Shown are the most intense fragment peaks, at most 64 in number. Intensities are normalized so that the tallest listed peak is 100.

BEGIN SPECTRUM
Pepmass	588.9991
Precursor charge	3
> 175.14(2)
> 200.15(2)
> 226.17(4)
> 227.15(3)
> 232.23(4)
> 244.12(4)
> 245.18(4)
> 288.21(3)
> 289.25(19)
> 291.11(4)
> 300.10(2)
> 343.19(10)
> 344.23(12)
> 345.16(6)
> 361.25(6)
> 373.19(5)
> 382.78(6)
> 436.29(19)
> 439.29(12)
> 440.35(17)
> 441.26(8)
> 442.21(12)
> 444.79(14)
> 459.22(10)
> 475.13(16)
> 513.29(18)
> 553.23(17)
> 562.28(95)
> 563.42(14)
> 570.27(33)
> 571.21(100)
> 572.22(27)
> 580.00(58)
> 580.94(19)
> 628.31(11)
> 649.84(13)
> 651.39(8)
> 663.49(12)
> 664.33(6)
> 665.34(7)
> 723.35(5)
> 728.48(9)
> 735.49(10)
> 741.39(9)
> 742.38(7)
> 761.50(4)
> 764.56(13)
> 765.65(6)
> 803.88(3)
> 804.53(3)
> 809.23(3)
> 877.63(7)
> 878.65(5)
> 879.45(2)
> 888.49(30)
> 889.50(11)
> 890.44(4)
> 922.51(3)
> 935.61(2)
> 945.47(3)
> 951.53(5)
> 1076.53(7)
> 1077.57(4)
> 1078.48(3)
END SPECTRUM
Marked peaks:
y1	175.14
a2	200.15
y2	288.21
b7++	382.78
b8++	439.29
b4	440.35
y6++	444.79
b6	651.39
y10++	663.49
y5	728.48
b7	764.56
b7 isotope	765.65
b8	877.63
b8 isotope	878.65
y6	888.49
y6 isotope	889.50
Sequences that fit:
* KVVIPNLLC(+57.02)YYNLR | 90%
Modifications: carbamidomethylation on C9; Theoretical neutral mass: 1763.9756 Da; Mass error: -0.1 ppm; Cleavages seen: 7 of 13; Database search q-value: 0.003; From protein: 26S proteasome regulatory subunit RPN3 (RPN3, P40016); Stretches of unproven order: K1-I4, P5-N6, Y10-N12

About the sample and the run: The material is from Saccharomyces cerevisiae. Sample details: material: Snf2-GFP affinity purification; extract: GFP nanobody pull-down, in-gel trypsin digest. Digest: trypsin. The instrument used was Orbitrap Fusion. Fragment tolerance: 0.5 m/z.